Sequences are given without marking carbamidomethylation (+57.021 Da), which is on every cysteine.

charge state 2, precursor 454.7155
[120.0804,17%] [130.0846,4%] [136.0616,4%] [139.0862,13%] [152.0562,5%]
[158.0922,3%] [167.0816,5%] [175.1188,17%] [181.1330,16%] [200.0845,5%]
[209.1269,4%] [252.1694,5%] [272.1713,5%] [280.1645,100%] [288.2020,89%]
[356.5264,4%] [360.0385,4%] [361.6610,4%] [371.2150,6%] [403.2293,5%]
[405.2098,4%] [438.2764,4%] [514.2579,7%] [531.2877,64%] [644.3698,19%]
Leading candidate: S[Phospho]PLQDLR (secure)
Modified residues: phosphorylation on S1; Elemental formula: C35H62N11O15P; Calculated monoisotopic mass: 907.4164 Da; Precursor error: -0.0 ppm; Share of listed intensity explained: 76%; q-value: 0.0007; Species: Homo sapiens; Residues whose order the peaks leave open: none
Peaks accounted for:
280.16 b3-H3PO4
288.20 y2
531.29 y4
644.37 y5
175.12 y1
514.26 y4-NH3
371.22 y6++
167.08 b2-H3PO4
403.23 y3
158.09 y1-NH3

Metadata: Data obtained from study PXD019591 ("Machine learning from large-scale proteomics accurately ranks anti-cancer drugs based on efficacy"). The sample originates from Homo sapiens. The sample was digested using trypsin. Spectra were acquired on Q Exactive Plus.